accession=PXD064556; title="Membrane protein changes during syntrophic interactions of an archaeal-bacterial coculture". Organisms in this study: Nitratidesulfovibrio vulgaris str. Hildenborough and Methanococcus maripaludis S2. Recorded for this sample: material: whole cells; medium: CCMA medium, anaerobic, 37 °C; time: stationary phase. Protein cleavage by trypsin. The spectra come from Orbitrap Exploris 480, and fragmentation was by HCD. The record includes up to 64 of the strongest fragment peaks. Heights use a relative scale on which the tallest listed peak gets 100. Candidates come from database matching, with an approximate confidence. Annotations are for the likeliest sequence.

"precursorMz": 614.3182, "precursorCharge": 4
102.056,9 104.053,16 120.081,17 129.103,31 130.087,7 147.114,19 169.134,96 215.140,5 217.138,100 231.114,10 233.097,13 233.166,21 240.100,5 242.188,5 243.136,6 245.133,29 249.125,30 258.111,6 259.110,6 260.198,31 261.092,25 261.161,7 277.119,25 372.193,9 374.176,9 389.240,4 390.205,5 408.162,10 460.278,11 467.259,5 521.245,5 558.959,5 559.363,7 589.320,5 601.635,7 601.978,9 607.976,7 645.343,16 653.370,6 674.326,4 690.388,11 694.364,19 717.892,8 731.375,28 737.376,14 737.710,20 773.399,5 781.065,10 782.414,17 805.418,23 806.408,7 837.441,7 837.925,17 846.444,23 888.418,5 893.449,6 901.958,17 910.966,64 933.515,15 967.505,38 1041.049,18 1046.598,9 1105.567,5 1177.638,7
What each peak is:
ion	m/z
y1	147.114
y2	260.198
y3	389.240
y4	460.278
y6	690.388
y7	805.418
y8	933.515
y8^2	467.259
y9	1046.598
y10	1177.638
y10^2	589.320
y11^2	653.370
y12^2	717.892
y13^2	782.414
y14^2	846.444
y15^2	910.966
y16^2	967.505
y16^3	645.343
y17^2	1041.049
y17^3	694.364
y18^2	1105.567
y18^3	737.376
y19^3	781.065
b2	245.133
b3	374.176
b4	521.245
y1-H2O	129.103
y1-NH3	130.087
y2-H2O	242.188
y14-H2O^2	837.441
y14-NH3^2	837.925
y15-H2O^2	901.958
a2	217.138
int. IE-CO	215.140
int. ME-CO	233.097
int. FI-CO	233.166
int. EQ-H2O	240.100
int. IE	243.136
int. EF-CO	249.125
int. EQ	258.111
int. EF-H2O	259.110
int. ME	261.092
int. FI	261.161
int. EF	277.119
int. EFI-H2O	372.193
int. EFI	390.205
int. MEF	408.162
E immonium	102.056
M immonium	104.053
F immonium	120.081
y18^3 M+1	737.710
Potential peptides:
  LMEFIEQEEKMLKDMVAEIK (0.99)
Modifications: none
Chemical formula: C108H180N24O34S3
Mass error: +7.4 ppm
Explained intensity: 81%
Backbone bonds with an ion: 18 of 19